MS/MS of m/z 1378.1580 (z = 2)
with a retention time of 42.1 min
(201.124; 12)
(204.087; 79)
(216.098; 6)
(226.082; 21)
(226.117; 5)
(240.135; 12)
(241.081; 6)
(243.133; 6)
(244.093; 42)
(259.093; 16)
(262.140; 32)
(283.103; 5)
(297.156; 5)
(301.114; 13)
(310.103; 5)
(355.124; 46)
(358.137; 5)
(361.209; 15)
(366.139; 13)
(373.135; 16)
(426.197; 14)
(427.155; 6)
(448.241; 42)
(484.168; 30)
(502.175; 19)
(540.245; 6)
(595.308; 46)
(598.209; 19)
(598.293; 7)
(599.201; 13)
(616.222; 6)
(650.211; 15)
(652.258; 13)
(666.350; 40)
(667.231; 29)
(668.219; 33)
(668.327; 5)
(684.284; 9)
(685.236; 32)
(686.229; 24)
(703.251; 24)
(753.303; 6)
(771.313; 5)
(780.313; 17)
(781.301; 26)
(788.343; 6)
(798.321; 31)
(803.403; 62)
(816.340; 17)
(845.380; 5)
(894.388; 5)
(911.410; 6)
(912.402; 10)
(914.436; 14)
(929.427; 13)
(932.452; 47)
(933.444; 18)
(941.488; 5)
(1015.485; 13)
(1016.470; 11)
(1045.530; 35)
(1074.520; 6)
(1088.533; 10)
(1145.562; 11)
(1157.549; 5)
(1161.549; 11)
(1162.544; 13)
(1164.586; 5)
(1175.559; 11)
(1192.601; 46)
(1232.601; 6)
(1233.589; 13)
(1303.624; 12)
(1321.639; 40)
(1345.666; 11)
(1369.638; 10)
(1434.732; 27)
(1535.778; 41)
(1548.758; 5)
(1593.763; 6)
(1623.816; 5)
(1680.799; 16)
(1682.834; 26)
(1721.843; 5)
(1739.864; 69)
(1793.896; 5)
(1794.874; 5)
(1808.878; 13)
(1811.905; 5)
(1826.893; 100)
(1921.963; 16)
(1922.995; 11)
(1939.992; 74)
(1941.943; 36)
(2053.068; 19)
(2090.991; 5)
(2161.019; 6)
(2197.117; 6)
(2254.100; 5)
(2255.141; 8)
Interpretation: EENEGGSILSGFTLEFLEHAFSVDK (confident, 99%)
Error: -0.4 ppm
Intensity explained: 69%
Observed mass: 2754.301 Da
Identified fragments: internal-SI at 201.12, internal-EN-CO at 216.10, internal-EN-H2O at 226.08, b2-H2O+ at 241.08, internal-LE at 243.13, internal-EN at 244.09, b2+ at 259.09, y2+ at 262.14, internal-NEG-H2O at 283.10, internal-NEG at 301.11, b3-H2O+ at 355.12, internal-NEGG at 358.14, y3+ at 361.21, b3+ at 373.14, y4+ at 448.24, b4-H2O+ at 484.17, b4+ at 502.18, y5+ at 595.31, b6-H2O+ at 598.21, b6-NH3+ at 599.20, b6+ at 616.22, y6+ at 666.35, b7-H2O+ at 685.24, b7-NH3+ at 686.23, b7+ at 703.25, a8+ at 788.34, b8-H2O+ at 798.32, y7+ at 803.40, b8+ at 816.34, b9-H2O+ at 911.41, b9-NH3+ at 912.40, y8-H2O+ at 914.44, b9+ at 929.43, y8+ at 932.45, y9+ at 1045.53, y10-NH3+ at 1175.56, y10+ at 1192.60, y11-H2O+ at 1303.62, y11+ at 1321.64, precursor-NH3++ at 1369.64, y12+ at 1434.73, y13+ at 1535.78, y14+ at 1682.83, y15-H2O+ at 1721.84, y15+ at 1739.86, y16-H2O+ at 1808.88, y16+ at 1826.89, y17-H2O+ at 1921.96, y17+ at 1939.99, y18+ at 2053.07, b20+ at 2161.02, y20+ at 2197.12

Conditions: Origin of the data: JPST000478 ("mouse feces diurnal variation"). Sample conditions: organism: Mus musculus; material: feces. Proteolysis: trypsin. Mass spectrometer: Q Exactive.